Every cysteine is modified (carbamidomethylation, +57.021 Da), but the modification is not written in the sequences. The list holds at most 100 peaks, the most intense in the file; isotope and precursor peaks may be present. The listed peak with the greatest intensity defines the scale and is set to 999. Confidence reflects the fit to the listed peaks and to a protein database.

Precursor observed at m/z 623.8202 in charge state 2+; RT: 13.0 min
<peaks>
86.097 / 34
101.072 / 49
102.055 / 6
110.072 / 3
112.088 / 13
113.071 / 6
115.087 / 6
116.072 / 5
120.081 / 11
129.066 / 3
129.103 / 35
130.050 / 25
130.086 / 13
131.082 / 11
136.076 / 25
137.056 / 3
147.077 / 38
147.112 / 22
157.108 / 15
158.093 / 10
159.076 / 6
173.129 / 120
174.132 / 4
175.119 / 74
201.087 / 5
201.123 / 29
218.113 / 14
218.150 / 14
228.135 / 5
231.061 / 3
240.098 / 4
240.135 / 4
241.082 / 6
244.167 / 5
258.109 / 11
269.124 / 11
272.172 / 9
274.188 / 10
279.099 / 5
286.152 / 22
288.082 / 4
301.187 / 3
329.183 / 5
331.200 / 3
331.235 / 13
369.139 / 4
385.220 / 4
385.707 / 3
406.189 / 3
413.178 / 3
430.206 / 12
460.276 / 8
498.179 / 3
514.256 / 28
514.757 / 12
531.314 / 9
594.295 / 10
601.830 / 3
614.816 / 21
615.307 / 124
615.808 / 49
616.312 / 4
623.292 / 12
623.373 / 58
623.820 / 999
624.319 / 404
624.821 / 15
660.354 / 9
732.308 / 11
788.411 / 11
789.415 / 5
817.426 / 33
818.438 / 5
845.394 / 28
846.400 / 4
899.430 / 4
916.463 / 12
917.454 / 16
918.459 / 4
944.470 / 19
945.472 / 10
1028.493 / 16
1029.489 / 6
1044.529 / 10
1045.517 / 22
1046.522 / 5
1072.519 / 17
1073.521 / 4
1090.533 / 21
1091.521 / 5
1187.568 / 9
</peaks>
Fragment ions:
precursor++ 623.820
precursor++ isotope 624.319
precursor-NH3++ 615.307
y1 175.119
imm. Q 101.072
precursor-NH3++ isotope 615.808
imm. L/I 86.097
y8 817.426
b9 845.394
y2-NH3 286.152
precursor-H2O++ 614.816
y11 1090.533
b10 944.470
b11 1072.519
y1-H2O 157.108
precursor++ 2nd isotope 624.821
imm. R-NH3 112.088
b4 430.206
a10 916.463
b8 732.308
a11 1044.529
y1-NH3 158.093
b10 isotope 945.472
imm. E 102.055
int GGL 228.135
b9 isotope 846.400
y3-NH3 385.220
precursor-NH3++ 2nd isotope 616.312
b11 isotope 1073.521
b4-NH3 413.178
Best hit: RGSEGMGGLVQR
Certainty: near certain, 99%
Mods: none | Share of listed intensity explained: 73% | Bonds covered: 6 of 11 | Organism: Myxococcus xanthus | Residues whose order the peaks leave open: G2-E4, G5-G8

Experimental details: The sample is from Myxococcus xanthus DK 1622. Sample conditions: strain: DK1622 derivative. Proteins were digested with trypsin. Source instrument: Q Exactive.